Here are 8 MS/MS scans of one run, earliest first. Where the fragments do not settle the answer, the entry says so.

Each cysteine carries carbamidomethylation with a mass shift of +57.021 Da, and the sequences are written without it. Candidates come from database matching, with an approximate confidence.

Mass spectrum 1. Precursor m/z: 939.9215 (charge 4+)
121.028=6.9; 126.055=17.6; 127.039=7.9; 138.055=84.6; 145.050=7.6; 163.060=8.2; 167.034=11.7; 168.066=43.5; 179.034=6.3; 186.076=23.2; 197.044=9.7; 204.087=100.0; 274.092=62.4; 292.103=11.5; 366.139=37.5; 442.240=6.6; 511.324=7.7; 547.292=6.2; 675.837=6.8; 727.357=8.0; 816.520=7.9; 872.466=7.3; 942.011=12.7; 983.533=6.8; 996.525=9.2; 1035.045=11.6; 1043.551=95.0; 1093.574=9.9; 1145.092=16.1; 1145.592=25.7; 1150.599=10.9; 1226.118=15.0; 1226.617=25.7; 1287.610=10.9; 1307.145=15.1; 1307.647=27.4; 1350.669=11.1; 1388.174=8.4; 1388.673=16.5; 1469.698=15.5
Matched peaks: none made
Matches: not identified

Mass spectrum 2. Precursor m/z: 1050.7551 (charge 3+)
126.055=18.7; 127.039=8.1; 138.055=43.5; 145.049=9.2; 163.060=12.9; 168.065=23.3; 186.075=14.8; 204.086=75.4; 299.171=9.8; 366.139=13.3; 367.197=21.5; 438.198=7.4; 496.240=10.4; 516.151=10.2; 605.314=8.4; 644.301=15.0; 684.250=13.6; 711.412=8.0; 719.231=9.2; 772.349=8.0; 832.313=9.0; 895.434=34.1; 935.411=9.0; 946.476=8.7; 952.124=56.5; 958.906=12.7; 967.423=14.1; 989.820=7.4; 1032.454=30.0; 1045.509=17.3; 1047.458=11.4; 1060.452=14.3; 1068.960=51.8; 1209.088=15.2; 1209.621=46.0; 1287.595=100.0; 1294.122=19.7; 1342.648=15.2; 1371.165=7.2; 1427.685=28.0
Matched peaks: none made
Matches: unknown

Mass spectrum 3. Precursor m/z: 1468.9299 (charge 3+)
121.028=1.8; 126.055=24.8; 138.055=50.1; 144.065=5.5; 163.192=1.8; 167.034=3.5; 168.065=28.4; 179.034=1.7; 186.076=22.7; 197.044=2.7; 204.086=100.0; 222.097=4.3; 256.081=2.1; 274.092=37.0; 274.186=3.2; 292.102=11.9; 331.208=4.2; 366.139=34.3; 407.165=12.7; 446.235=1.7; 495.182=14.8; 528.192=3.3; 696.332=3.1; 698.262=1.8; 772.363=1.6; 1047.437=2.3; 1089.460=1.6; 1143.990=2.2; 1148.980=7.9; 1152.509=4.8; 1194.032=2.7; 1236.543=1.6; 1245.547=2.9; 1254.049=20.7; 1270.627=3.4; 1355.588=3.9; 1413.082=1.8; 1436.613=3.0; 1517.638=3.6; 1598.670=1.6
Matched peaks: 331.208 y3 | 446.235 y4 | 772.363 y6 | 1047.437 y17++ | 1517.638 y13-NH3 | 138.055 ox HexNAc fragment | 144.065 ox HexNAc fragment | 168.065 ox HexNAc-2H2O | 186.076 ox HexNAc-H2O | 204.086 ox HexNAc | 274.092 ox NeuAc-H2O | 292.102 ox NeuAc | 366.139 ox HexHexNAc | 528.192 ox Hex2HexNAc | 1152.509 Y0++ | 1254.049 Y1++ | 1355.588 Y2++ | 1436.613 Y3++ | 1598.670 Y5++
Matches:
#1 LPHDCFQN[Glycan:HexNAc5Hex4Fuc1NeuAc1]ATNSFYYDVGR - 0.90
Precursor mass error: -0.0 ppm
Bonds covered: 4 of 18
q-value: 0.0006
From protein: Cartilage intermediate layer protein 1 (CILP, O75339)
Taxon: Homo sapiens
Order not shown by the fragments: L1-P2, H3-F13, V17-R19

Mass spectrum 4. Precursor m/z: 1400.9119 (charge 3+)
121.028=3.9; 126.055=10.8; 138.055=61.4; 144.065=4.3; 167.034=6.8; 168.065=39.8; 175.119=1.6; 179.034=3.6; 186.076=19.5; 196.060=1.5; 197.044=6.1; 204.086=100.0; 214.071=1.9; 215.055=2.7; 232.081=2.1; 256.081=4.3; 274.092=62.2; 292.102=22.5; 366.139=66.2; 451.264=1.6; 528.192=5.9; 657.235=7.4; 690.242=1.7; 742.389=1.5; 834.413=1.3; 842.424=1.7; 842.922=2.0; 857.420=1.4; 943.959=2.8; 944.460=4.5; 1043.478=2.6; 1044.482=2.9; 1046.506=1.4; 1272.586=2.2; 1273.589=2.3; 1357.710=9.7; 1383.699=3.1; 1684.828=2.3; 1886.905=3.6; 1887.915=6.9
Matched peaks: 175.119 y1 | 451.264 y3 | 742.389 y5 | 857.420 y6 | 1043.478 y8 | 1272.586 y10 | 138.055 ox HexNAc fragment | 144.065 ox HexNAc fragment | 168.065 ox HexNAc-2H2O | 186.076 ox HexNAc-H2O | 204.086 ox HexNAc | 366.139 ox HexHexNAc | 528.192 ox Hex2HexNAc | 842.424 Y0++ | 943.959 Y1++ | 1886.905 Y1 | 842.922 Y0++ iso1 | 944.460 Y1++ iso1 | 1044.482 y8 iso1 | 1273.589 y10 iso1 | 1887.915 Y1 iso1
Matches:
#1 LANLTQGEDQYYLR, glycosylated (about 2515 Da of glycan, composition uncertain), taking the precursor as the M+2 isotope peak - 0.90

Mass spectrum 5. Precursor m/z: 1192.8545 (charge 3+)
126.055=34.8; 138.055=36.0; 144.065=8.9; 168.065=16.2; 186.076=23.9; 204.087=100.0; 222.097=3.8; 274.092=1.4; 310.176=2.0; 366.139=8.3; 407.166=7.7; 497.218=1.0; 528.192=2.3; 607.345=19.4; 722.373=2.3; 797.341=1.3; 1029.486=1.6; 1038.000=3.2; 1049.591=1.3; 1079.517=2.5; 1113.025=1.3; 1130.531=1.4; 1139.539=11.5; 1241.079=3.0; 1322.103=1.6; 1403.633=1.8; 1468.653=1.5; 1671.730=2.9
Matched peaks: 310.176 y2 | 607.345 y5 | 722.373 y6 | 1049.591 y9 | 497.218 b3 | 797.341 b5 | 1468.653 b11 | 138.055 ox HexNAc fragment | 144.065 ox HexNAc fragment | 168.065 ox HexNAc-2H2O | 186.076 ox HexNAc-H2O | 204.087 ox HexNAc | 366.139 ox HexHexNAc | 528.192 ox Hex2HexNAc | 1038.000 Y0++ | 1139.539 Y1++ | 1241.079 Y2++ | 1322.103 Y3++
Matches:
#1 YFWYHN[Glycan:HexNAc5Hex3]DTLLDPSLYK - 0.90
Precursor mass error: +0.8 ppm
Bonds covered: 6 of 15
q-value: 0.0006
From protein: Cartilage intermediate layer protein 1 (CILP, O75339)
Taxon: Homo sapiens
Order not shown by the fragments: Y1-W3, Y4-H5, N6-D7, T8-L10, P12-L14, Y15-K16

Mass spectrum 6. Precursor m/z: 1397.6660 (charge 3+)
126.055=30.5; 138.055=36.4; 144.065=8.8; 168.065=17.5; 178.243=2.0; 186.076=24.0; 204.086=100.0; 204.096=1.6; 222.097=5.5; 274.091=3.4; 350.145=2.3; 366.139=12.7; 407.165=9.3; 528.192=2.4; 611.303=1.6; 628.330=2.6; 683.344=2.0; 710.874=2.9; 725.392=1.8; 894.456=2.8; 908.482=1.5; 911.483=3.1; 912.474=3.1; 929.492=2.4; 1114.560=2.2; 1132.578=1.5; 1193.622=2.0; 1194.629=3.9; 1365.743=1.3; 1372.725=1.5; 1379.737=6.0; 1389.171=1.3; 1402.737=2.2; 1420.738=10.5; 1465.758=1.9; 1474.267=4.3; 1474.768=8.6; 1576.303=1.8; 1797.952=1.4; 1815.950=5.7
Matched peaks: none made
Matches: none found

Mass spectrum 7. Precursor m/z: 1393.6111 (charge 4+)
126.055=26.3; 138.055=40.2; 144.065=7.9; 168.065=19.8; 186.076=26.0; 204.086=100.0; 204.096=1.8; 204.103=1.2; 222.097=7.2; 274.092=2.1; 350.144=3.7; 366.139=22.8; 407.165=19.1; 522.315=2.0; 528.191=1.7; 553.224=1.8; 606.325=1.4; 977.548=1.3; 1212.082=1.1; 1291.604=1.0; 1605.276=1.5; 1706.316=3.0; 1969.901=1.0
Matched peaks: none made
Matches: unknown

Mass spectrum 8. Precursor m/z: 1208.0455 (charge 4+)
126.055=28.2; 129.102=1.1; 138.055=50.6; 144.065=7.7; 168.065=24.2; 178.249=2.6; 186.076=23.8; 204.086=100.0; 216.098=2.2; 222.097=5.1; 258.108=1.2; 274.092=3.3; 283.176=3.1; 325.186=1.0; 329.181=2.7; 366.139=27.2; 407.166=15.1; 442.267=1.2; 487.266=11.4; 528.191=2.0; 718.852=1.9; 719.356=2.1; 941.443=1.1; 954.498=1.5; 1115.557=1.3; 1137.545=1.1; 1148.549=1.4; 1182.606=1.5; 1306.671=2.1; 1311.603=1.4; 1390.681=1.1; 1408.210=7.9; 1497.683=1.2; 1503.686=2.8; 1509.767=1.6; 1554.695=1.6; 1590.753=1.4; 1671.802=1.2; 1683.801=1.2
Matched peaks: none made
Matches: no reliable match

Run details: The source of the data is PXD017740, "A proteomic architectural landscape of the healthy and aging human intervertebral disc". The sample is from Homo sapiens. Experimental condition: material: intervertebral disc; extract: 4M guanidine hydrochloride extract, tryptic peptides; fraction: high pH reversed-phase fraction 2. For digestion, trypsin was used. Peptides were fragmented with HCD and the spectra were recorded on Orbitrap Fusion Lumos.